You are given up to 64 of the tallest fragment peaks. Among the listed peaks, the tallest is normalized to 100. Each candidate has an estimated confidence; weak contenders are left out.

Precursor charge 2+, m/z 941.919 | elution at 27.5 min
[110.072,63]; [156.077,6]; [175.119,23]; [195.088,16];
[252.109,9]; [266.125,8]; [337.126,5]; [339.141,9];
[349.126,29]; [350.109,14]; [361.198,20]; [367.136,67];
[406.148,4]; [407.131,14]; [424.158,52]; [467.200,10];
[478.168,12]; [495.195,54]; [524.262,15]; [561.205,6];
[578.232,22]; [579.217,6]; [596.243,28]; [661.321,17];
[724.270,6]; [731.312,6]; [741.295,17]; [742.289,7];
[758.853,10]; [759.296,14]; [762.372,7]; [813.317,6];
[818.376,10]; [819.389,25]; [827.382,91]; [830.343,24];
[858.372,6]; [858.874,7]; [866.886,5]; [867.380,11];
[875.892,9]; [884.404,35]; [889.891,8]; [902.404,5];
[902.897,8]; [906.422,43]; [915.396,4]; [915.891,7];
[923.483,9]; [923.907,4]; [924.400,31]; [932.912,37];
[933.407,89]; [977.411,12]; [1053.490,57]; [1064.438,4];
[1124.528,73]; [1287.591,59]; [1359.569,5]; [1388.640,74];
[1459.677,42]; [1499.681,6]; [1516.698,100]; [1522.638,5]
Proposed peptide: DNHGATYAFSGTHYWR - secure, 99%
Modified residues: none; Chemical formula: C85H111N25O25; Calculated monoisotopic mass: 1881.8183 Da; Share of listed intensity explained: 90%; From protein: Hemopexin (HPX, P02790); Protein positions: 269-284; Protein's organism: Homo sapiens; Residues the ladder does not order: none
Annotated peaks: 175.12 [y1], 361.20 [y2], 524.26 [y3], 661.32 [y4], 762.37 [y5], 819.39 [y6], 906.42 [y7], 1053.49 [y8], 1124.53 [y9], 1287.59 [y10], 1388.64 [y11], 1459.68 [y12], 1516.70 [y13], 758.85 [y13²⁺], 827.38 [y14²⁺], 884.40 [y15²⁺], 367.14 [b3], 424.16 [b4], 495.20 [b5], 596.24 [b6], 830.34 [b8], 977.41 [b9], 1064.44 [b10], 1359.57 [b13], 1522.64 [b14], 1499.68 [y13-NH3], 818.38 [y14-H2O²⁺], 875.89 [y15-NH3²⁺], 349.13 [b3-H2O], 350.11 [b3-NH3], 406.15 [b4-H2O], 407.13 [b4-NH3], 478.17 [b5-NH3], 578.23 [b6-H2O], 579.22 [b6-NH3], 741.30 [b7-H2O], 813.32 [b8-NH3], 339.14 [a3], 467.20 [a5], 932.91 [prec-H2O²⁺], 933.41 [prec-NH3²⁺], 195.09 [internal-HG], 252.11 [internal-NH], 266.13 [internal-HGA], 110.07 [immonium H]

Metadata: Organism of origin: Homo sapiens. The sample: material: blood plasma. Fragmentation: HCD.